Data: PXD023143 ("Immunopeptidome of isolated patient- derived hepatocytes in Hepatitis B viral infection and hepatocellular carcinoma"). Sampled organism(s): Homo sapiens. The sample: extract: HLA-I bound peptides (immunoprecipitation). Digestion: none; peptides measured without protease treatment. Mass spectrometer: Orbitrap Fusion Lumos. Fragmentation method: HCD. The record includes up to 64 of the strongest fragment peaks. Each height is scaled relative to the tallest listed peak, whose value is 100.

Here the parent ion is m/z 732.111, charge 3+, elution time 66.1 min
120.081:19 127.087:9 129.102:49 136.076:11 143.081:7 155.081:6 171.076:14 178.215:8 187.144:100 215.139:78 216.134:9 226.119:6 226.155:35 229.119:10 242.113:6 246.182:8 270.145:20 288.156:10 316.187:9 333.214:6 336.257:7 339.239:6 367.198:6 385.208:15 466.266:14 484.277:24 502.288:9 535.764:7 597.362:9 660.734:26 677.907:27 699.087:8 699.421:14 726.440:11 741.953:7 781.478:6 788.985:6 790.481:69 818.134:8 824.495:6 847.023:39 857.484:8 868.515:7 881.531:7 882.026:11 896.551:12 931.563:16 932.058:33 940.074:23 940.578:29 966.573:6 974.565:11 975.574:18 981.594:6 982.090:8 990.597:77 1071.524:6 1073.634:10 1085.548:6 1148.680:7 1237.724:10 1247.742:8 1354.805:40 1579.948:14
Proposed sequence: TITSVLPKPALVASRVEVSKV - 99%
PTMs: none
Elemental formula: C99H176N26O29
Explained intensity: 74%
Cleavages seen: 12 of 20
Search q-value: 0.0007
Taxon: Homo sapiens
Precursor neutral mass: 2193.311 Da
Stretches of unproven order: T1-I2, P9-L11, A13-E17, K20-V21
Peak identities: a2+ = 187.144, b2+ = 215.139, SK internal = 216.134, PK internal = 226.155, VE internal = 229.119, y2+ = 246.182, TSV-H2O internal = 270.145, TSV internal = 288.156, b3+ = 316.187, y3+ = 333.214, LPK internal = 339.239, b4-H2O+ = 385.208, b5-H2O+ = 484.277, b5+ = 502.288, b6-H2O+ = 597.362, y19+++ = 660.734, y13++ = 677.907, p-NH3+++ = 726.440, y14++ = 741.953, y15-H2O++ = 781.478, y15++ = 790.481, y16++ = 847.023, b17++ = 882.026, y17++ = 896.551, b18++ = 931.563, b18++ isotope = 932.058, y18++ = 940.074, y18++ isotope = 940.578, y9+ = 974.565, y19-H2O++ = 981.594, y19-NH3++ = 982.090, y19++ = 990.597, y10+ = 1073.634, y13+ = 1354.805, y15+ = 1579.948